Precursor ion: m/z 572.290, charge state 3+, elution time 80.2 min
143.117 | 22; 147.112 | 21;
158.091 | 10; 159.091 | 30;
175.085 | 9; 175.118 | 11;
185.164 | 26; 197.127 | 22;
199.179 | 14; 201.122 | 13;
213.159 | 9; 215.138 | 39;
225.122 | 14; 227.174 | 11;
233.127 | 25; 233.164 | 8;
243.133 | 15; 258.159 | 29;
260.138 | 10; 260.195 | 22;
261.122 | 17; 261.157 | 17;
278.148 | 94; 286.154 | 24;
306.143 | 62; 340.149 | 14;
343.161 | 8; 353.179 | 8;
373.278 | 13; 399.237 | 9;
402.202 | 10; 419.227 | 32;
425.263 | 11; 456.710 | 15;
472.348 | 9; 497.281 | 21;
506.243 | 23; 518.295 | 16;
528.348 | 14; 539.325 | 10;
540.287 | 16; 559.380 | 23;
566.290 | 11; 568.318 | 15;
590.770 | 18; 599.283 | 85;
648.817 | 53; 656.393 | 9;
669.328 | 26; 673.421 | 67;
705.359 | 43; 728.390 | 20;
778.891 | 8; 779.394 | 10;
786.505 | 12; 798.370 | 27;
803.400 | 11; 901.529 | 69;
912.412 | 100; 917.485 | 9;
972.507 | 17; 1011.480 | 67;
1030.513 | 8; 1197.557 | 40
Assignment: [+57.0215]-TFLVWVNEEDHLR, possible, 60% or something else, possible, 40%
What each peak is: 912.412 (y7); 278.148 (a2); 599.283 (y9²⁺); 1011.480 (y8); 306.143 (b2); 648.817 (y10²⁺); 705.359 (y11²⁺); 1197.557 (y9); 419.227 (b3); 159.091 (Imm-W); 258.159 (internal VW-CO); 798.370 (y6); 669.328 (y5); 185.164 (internal LV-CO); 286.154 (internal VW); 506.243 (y8²⁺); 590.770 (y9-NH3²⁺); 261.157 (internal FL); 540.287 (y4); 518.295 (b4); 456.710 (y7²⁺); 425.263 (y3); 175.118 (y1); 779.394 (y12²⁺ iso1); 158.091 (y1-NH3); 917.485 (b7); 213.159 (internal LV); 399.237 (internal LVW); 778.891 (y12²⁺); 233.164 (internal FL-CO); 343.161 (internal VNE)

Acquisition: Material from Homo sapiens was analysed. Digest: trypsin. The mass spectrometer used was Orbitrap Fusion Lumos, with HCD as the fragmentation method.